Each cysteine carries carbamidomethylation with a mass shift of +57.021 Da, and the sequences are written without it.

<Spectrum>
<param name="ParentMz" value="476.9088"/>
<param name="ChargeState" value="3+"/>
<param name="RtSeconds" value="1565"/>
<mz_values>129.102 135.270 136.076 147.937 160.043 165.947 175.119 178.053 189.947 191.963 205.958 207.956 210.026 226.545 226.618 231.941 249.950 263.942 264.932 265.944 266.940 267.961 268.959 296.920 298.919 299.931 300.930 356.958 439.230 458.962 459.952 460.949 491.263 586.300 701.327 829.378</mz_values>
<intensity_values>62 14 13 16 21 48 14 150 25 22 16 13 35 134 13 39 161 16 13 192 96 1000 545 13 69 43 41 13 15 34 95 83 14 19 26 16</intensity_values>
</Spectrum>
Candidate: KDDLKQDFYTR, good
Modified residues: none | Molecular formula: C63H97N17O21 | Theoretical neutral mass: 1427.7045 Da | Error: +0.1 ppm | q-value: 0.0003 | Measured neutral mass: 1427.705 Da
What each peak is:
mz,ion
136.08,Y immonium
175.12,y1
439.23,y3
586.30,y4
701.33,y5
829.38,y6

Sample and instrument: Organism(s): Fervidobacterium changbaicum. Recorded for this sample: strain: CBS-1; genome: CP026721. The enzyme used for digestion was trypsin. The mass spectrometer used for acquisition was Orbitrap Exploris 480.